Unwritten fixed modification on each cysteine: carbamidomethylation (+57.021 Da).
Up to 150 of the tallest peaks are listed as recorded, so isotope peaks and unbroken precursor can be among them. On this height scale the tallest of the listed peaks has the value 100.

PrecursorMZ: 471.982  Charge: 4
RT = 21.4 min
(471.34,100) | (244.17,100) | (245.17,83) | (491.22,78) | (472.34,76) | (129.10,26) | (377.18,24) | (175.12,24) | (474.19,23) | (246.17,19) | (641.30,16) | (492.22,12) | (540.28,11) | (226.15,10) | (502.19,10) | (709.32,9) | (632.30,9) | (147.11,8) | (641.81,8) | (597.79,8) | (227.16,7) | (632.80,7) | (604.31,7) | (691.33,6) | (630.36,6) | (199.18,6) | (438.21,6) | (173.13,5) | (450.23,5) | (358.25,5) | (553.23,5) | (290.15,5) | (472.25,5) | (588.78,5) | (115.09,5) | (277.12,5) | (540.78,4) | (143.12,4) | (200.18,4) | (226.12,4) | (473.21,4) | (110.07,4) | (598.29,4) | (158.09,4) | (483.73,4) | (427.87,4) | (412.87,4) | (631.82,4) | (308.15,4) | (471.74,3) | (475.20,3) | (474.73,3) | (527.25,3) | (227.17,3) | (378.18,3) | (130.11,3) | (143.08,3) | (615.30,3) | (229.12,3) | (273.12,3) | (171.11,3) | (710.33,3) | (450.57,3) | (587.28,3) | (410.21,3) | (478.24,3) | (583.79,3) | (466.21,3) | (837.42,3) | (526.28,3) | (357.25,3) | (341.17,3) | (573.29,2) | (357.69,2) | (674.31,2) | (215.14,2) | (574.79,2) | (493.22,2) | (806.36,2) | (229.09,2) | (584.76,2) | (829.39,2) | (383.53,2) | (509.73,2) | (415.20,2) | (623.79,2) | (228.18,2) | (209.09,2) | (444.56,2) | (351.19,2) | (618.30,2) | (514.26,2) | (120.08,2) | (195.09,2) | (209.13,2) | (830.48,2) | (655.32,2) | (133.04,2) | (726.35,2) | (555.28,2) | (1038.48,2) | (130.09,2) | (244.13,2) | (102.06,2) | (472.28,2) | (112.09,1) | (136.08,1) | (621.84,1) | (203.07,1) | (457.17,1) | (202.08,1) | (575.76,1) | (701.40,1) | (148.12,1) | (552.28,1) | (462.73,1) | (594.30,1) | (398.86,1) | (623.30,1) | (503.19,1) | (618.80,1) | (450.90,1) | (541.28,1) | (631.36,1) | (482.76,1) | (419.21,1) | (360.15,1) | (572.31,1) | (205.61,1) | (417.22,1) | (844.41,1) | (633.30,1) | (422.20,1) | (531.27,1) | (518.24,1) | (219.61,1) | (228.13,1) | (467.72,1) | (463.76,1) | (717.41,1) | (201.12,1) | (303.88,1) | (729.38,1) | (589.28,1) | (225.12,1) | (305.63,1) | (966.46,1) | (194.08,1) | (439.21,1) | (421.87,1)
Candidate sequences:
- DKGHDGVKELDSLNSDR, fairly high
Theoretical neutral mass: 1883.8973 Da; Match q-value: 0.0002; Order taken from the database: D1-K2, G3-H4
Explained peaks: 102.06: E immonium; 110.07: H immonium; 112.09: R-NH3 immonium; 158.09: y(1)-NH3; 173.13: internal-SL-CO; 175.12: y(1); 195.09: internal-GH; 201.12: internal-SL; 202.08: internal-NS; 203.07: internal-DS; 219.61: b(4)^2; 226.12: b(2)-H2O; 228.13: internal-LN; 229.12: internal-LD; 244.13: b(2); 273.12: y(2)-NH3; 277.12: b(5)^2; 290.15: y(2); 305.63: b(6)^2; 360.15: y(3)-NH3; 377.18: y(3); 378.18: y(3) 13C; 398.86: b(11)^3; 410.21: a(4); 419.21: b(8)^2; 427.87: b(12)^3; 438.21: b(4); 439.21: b(4) 13C; 467.72: p-NH3^4; 473.21: y(4)-H2O; 474.19: y(4)-NH3; 474.73: b(9)-H2O^2; 475.20: y(4)-NH3 13C; 483.73: b(9)^2; 491.22: y(4); 492.22: y(4) 13C; 493.22: y(4) 13C2; 531.27: b(10)-H2O^2; 540.28: b(10)^2; 540.78: b(10)^2 13C; 541.28: b(10)^2 13C2; 553.23: b(5); 587.28: y(5)-NH3; 597.79: b(11)^2; 598.29: b(11)^2 13C; 604.31: y(5); 632.30: b(12)-H2O^2; 632.80: b(12)-H2O^2 13C; 641.30: b(12)^2; 641.81: b(12)^2 13C; 674.31: y(6)-NH3; 691.33: y(6); 709.32: b(7); 710.33: b(7) 13C; 806.36: y(7); 837.42: b(8); 966.46: b(9)

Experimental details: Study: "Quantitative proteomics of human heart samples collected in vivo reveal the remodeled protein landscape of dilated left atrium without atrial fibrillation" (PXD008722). organism=Homo sapiens. Recorded for this sample: material: right atrium biopsy; clinical group: mitral valve regurgitation; fraction: 1. Digested with trypsin. MS/MS on Q Exactive, fragmentation by HCD.